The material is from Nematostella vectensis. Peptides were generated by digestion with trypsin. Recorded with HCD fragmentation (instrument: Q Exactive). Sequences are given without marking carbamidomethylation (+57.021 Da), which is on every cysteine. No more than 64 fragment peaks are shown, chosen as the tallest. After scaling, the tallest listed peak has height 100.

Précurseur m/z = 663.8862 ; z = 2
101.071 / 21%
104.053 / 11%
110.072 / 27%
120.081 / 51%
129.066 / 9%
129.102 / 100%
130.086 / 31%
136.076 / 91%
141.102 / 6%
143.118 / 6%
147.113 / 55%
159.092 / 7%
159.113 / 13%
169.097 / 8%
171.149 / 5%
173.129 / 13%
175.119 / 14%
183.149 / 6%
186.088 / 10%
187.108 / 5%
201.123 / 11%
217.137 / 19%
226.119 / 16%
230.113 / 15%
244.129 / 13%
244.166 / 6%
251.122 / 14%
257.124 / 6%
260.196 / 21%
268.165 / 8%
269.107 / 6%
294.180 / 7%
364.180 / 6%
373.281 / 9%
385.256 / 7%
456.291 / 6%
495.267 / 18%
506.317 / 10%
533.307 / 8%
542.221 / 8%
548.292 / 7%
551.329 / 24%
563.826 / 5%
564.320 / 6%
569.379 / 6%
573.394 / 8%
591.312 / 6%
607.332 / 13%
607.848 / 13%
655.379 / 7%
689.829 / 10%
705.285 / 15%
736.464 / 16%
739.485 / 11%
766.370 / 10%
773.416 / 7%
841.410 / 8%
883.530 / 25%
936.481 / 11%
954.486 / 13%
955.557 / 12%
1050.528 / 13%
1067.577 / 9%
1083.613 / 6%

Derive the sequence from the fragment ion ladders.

Precursor: m/z 663.8862; charge: 2+; neutral mass: 1325.758 Da.

y series, read from the C-terminus, starting from water plus a proton (19.018):
y1 147.113: +128.095 = K
y2 260.196: +113.083 = L/I
y3 373.281: +113.085 = L/I
y5 573.394: +200.113 = a gap that fits L/I + S, or T + V (order open)
y6 736.464: +163.070 = Y
y7 883.530: +147.066 = F
What is left from the last y ion to MH+: 443.24 = a gap, not read here

b ladder, read from the N-terminal end, beginning with a proton (1.007):
b2 201.123: +200.116 = a gap that fits L/I + S, or T + V (order open)
b? 591.312: +390.189 = a gap, not read here
b? 841.410: +250.098 = a gap that fits S + Y (order open)
b? 954.486: +113.076 = L/I
b? 1067.577: +113.091 = L/I
From the final b ion to the full peptide (MH+, water subtracted): 241.18 = a gap that fits K + L/I (order open)

Between the cleavages of b 201.123 and y 883.530, by the precursor mass: 243.12 = a gap that fits D + K, or G + W, or R + S (order open)
Between the cleavages of b 841.410 and y 573.394, by the precursor mass: 87.03 = S

Combined: [200.116 Da][243.12 Da]FYSLLLK. These steps give only the mass of each gap. Mass does not tell L from I, so L stands for either.

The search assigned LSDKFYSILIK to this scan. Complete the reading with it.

Gap 200.116 -> LS (200.116)
Gap 243.12 -> DK (243.122)
Whole peptide: calculated 1325.759 Da, measured 1325.758.

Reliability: 99%
Fragment matches: 120.081 -> imm F, 129.102 -> y1-H2O, 130.086 -> y1-NH3, 136.076 -> imm Y, 147.113 -> y1, 173.129 -> a2, 201.123 -> b2, 244.129 -> internal DK, 260.196 -> y2, 373.281 -> y3, 506.317 -> y8^2, 563.826 -> y9^2, 573.394 -> y5, 591.312 -> b5, 655.379 -> prec-NH3^2, 736.464 -> y6, 841.410 -> b7, 883.530 -> y7, 936.481 -> b8-H2O, 954.486 -> b8, 1067.577 -> b9